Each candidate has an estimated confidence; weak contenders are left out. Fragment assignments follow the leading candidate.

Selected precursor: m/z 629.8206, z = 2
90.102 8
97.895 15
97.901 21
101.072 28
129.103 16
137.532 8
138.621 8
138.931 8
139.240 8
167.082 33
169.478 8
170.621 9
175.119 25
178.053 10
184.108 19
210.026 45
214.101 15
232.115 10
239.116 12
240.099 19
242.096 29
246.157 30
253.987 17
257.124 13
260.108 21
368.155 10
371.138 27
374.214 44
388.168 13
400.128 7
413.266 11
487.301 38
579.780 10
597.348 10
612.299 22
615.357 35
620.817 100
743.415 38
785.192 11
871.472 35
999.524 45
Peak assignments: 101.07 a1+ | 175.12 y1+ | 232.12 a2+ | 242.10 b2-H2O+ | 246.16 y2+ | 257.12 internal QQ | 260.11 b2+ | 371.14 b3-NH3+ | 374.21 y3+ | 388.17 b3+ | 487.30 y4+ | 615.36 y5+ | 620.82 prec-H2O++ | 743.42 y6+ | 871.47 y7+ | 999.52 y8+
ID: QMQQQQLQAR, probability 99%
Theoretical neutral mass: 1257.6248 Da
Mass error: +1.5 ppm
Bonds covered: 8 of 9
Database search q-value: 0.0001
Residues whose order the peaks leave open: Q1-M2

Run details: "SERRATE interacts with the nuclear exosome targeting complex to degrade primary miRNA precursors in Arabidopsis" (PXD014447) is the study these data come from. The sample derives from Arabidopsis thaliana. Protease for the digest: trypsin. The mass spectrometer was Q Exactive.